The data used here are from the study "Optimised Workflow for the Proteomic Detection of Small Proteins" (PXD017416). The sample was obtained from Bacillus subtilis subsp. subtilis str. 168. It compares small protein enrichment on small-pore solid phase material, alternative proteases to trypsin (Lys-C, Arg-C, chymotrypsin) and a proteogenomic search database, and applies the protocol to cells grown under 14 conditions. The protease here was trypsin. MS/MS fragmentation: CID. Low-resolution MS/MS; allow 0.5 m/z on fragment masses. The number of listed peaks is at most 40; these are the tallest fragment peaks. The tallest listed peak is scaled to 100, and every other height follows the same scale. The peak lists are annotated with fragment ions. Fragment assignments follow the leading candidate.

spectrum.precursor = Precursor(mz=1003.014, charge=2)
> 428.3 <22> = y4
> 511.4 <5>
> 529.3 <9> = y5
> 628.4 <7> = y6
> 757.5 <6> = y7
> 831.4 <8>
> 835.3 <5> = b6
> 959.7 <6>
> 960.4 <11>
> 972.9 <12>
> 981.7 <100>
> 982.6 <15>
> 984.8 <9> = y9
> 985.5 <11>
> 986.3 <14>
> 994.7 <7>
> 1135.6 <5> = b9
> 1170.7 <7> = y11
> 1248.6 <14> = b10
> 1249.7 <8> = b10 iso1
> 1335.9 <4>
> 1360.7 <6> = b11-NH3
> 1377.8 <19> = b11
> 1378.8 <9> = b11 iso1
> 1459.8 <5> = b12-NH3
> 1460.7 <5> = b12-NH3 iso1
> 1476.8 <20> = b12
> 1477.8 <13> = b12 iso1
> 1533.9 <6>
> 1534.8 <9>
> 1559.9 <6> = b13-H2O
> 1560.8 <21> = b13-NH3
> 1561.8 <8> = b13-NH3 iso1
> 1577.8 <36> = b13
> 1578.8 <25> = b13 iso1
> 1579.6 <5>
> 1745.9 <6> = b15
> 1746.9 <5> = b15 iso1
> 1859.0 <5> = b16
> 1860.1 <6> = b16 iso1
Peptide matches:
1. (carb)-MNYNIRGENIEVTPALK - good
Molecular formula: C86H141N25O28S | Monoisotopic mass: 2004.0099 Da | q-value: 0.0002 | Protein: Ribosome hibernation promotion factor (yvyD, P28368) | Position in protein: 1-17 | Precursor neutral mass: 2004.013 Da